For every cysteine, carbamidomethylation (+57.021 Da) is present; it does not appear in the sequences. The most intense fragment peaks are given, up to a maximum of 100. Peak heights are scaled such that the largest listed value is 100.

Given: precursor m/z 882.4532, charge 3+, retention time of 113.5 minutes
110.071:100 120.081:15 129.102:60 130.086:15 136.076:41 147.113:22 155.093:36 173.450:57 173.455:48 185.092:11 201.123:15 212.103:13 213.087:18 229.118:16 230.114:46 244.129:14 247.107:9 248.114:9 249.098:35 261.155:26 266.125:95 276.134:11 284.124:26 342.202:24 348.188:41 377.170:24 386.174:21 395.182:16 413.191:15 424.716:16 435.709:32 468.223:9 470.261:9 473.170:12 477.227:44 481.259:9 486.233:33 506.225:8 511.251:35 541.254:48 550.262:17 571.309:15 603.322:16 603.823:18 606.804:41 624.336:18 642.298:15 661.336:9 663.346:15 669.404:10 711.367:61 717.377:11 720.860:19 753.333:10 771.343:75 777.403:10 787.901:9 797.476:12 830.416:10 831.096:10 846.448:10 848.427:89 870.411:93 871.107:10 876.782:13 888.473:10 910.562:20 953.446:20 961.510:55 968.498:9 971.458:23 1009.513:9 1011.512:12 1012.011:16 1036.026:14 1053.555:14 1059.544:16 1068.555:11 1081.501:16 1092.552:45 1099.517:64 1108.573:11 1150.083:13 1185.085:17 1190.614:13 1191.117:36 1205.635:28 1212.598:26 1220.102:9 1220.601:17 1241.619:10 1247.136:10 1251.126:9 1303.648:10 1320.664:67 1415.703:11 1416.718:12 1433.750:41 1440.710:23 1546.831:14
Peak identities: 110.071 [immonium H]; 266.125 [b(2)]; 870.411 [b(7)]; 848.427 [y(7)]; 771.343 [b(6)]; 1320.664 [y(11)]; 1099.517 [b(9)]; 711.367 [y(6)]; 129.102 [y(1)-H2O]; 961.510 [y(8)]; 541.254 [b(4)]; 230.114 [QT internal]; 1092.552 [y(9)]; 477.227 [b(8)-H2O^2]; 1433.750 [y(12)]; 136.076 [immonium Y]; 606.804 [b(10)^2]; 348.188 [y(3)]; 1191.117 [y(20)^2+i]; 511.251 [y(4)]; 249.098 [b(2)-NH3]; 486.233 [b(8)^2]; 435.709 [b(7)^2]; 1205.635 [y(10)]; 1212.598 [b(10)]; 261.155 [y(2)]; 342.202 [LLD internal]; 377.170 [b(6)-H2O^2]; 971.458 [b(8)]; 1440.710 [b(12)]; 147.113 [y(1)]; 386.174 [b(6)^2]; 953.446 [b(8)-H2O]; 720.860 [b(12)^2]; 603.823 [y(10)^2+i]; 624.336 [y(5)]; 550.262 [b(9)^2]; 1059.544 [b(18)-NH3^2]; 395.182 [b(3)-H2O]; 229.118 [EV internal]; 1012.011 [b(17)^2+i]; 603.322 [y(10)^2]; 1081.501 [b(9)-H2O]; 424.716 [y(7)^2]; 120.081 [immonium F]; 201.123 [VT internal]; 663.346 [b(11)^2]; 642.298 [b(5)]; 130.086 [y(1)-NH3]; 413.191 [b(3)]; 244.129 [y(2)-NH3]; 1546.831 [y(13)]; 876.782 [precursor-NH3^3]; 212.103 [QT-H2O internal]; 1190.614 [y(20)^2]; 1416.718 [y(12)-NH3]; 1011.512 [b(17)^2]; 1108.573 [y(19)-NH3^2]; 717.377 [y(12)^2]; 276.134 [QF internal]; 830.416 [y(7)-H2O]; 753.333 [b(6)-H2O]; 888.473 [y(15)^2]; 1241.619 [b(21)-NH3^2]; 777.403 [b(13)^2]; 248.114 [b(2)-H2O]; 470.261 [QLLD internal]; 481.259 [y(8)^2]; 506.225 [FQTE internal]
Top candidate: HQFQTEVTQLLDLMIHSLYSNK - 99%
Elemental formula: C118H185N31O36S | Error: +2.2 ppm | Matched intensity: 81% | Backbone bonds with an ion: 20 of 21 | Protein's organism: Sulfurospirillum multivorans

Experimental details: Organisms in this study: Sulfurospirillum multivorans and Sulfurospirillum cavolei NBRC 109482. Recorded for this sample: material: cells; extract: crude extract, short SDS gel cleanup. The digesting enzyme was trypsin. Mass spectrometer: Orbitrap Fusion. Fragmentation method: HCD.